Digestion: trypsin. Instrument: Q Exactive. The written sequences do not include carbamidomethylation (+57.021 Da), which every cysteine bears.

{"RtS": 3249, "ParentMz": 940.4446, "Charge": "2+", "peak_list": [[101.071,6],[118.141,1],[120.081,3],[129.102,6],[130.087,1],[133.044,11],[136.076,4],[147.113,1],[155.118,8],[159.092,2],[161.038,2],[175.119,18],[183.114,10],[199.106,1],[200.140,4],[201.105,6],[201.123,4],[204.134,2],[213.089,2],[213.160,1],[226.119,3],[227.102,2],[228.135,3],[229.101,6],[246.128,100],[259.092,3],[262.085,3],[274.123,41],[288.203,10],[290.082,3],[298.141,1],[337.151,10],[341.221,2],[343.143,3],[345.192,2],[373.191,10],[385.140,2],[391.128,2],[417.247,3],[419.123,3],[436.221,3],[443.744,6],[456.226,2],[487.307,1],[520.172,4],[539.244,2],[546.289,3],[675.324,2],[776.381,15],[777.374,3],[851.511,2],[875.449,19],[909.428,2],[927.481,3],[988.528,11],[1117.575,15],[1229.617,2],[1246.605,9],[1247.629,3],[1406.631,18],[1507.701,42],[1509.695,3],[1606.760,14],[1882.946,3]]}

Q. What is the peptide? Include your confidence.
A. CIVTCEELVTEEEIR
Estimated confidence: high

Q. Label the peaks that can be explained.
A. a2 246.128; y12 1507.701; b2 274.123; y7 875.449; y1 175.119; y9 1117.575; y6 776.381; y13 1606.760; y8 988.528; a1 133.044; int. VT-H2O 183.114; b3 373.191; y2 288.203; y10 1246.605; int. VT 201.123; int. TCEE 520.172; int. CEE 419.123; y4 546.289; int. TC 262.085; y3 417.247; int. CE 290.082; int. EE 259.092; int. TCE 391.128; y5 675.324; b4-H2O 456.226; a3 345.192; int. IV 213.160

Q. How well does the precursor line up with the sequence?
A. That is an error of +2.3 ppm, since the calculated m/z is 940.4424.

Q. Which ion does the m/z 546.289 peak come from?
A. Assignment for m/z 546.289: y4, i.e. the last 4 residues (EEIR), charge 1+.

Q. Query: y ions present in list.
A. y1, y2, y3, y4, y5, y6, y7, y8, y9, y10, y12 and y13.

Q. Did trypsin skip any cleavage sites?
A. Missed cleavages: none.